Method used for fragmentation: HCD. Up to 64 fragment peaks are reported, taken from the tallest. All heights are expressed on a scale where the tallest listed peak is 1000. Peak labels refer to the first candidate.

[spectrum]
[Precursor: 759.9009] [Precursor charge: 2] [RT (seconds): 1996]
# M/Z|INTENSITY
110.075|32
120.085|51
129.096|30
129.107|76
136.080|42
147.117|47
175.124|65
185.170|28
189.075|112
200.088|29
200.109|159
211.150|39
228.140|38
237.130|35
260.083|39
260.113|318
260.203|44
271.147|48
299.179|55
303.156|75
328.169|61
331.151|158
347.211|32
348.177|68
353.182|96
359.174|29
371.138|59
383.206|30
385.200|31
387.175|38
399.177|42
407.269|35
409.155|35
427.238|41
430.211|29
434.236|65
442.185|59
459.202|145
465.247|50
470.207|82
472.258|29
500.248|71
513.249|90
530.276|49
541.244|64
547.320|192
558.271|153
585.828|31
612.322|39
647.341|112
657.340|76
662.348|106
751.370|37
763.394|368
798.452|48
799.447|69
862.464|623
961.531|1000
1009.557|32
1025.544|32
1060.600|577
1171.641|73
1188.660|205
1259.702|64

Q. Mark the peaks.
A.
  434.236 y4
  547.320 y5 +L
  662.348 y6 +D
  763.394 y7 +T
  862.464 y8 +V
  961.531 y9 +V
  1060.600 y10 +V
  1188.660 y11 +Q
  1259.702 y12 +A
  459.202 b5
  558.271 b6 +V
  657.340 b7 +V
  1171.641 y11-17
  585.828 y11-18^2
  541.244 b6-17
  530.276 a6

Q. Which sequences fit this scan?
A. MGAAQVVVTDLSATR
P(correct): 0.99

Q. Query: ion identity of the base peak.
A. m/z 961.531 is y9: the last 9 residues (VVTDLSATR), charge 1+.